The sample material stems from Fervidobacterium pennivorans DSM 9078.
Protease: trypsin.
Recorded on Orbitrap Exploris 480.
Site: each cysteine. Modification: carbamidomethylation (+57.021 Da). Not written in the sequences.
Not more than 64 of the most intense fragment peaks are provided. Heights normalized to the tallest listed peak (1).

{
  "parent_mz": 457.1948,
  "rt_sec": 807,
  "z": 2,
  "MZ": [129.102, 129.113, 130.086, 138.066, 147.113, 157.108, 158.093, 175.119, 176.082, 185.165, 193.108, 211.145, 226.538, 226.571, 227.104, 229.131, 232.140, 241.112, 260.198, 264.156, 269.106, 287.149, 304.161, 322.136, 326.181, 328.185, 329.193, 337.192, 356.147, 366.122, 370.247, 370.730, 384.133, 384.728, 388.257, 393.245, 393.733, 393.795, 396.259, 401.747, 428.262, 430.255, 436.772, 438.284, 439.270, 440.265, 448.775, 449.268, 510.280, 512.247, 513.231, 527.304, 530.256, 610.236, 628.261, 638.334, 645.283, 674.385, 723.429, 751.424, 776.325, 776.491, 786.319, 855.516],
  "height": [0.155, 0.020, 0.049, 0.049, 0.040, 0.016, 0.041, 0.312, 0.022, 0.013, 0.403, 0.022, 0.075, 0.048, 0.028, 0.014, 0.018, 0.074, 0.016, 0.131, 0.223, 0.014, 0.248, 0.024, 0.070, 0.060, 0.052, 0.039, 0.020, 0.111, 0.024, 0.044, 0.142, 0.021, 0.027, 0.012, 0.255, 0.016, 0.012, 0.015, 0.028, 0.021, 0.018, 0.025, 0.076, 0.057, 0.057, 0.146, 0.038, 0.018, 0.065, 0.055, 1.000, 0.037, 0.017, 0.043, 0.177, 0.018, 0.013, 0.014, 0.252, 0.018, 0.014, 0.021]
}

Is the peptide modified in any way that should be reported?
No reportable modification.

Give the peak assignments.
- R immonium, 129.113
- y1-H2O, 157.108
- y1-NH3, 158.093
- y1, 175.119
- internal PE, 227.104
- a2, 241.112
- b2, 269.106
- y2, 304.161
- internal PEE, 356.147
- b3-H2O, 366.122
- b3, 384.133
- y4-H2O, 512.247
- y4-NH3, 513.231
- y4, 530.256
- y5-NH3, 628.261
- y5, 645.283
- y6, 776.325

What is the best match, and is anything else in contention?
HMDPEER
Posterior probability: 99%

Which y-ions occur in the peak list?
y1, y2, y4, y5 and y6.